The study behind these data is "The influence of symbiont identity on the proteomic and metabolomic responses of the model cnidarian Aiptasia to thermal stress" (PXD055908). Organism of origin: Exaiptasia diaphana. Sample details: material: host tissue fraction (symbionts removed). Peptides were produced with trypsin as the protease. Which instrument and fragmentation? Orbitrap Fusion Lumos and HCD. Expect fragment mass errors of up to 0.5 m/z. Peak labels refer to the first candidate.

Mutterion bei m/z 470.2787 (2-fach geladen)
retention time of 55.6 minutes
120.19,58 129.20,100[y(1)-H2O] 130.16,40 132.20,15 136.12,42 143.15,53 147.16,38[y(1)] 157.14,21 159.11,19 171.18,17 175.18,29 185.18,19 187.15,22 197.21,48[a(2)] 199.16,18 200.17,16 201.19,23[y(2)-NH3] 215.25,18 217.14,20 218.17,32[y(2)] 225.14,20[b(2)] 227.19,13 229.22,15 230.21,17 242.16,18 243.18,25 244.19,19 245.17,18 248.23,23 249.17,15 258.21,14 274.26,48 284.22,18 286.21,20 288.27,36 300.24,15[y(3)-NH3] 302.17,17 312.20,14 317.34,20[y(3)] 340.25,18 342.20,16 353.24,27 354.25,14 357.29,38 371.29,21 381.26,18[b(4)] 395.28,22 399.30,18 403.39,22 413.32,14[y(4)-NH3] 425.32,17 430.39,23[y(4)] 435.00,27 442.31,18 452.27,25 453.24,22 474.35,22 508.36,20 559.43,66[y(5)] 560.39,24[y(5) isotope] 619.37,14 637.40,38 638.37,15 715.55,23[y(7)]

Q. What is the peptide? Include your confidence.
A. (pyro)-QIGVELVAK
Posterior probability: 99%

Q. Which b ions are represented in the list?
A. b2 and b4.

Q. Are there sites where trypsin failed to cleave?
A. Zero.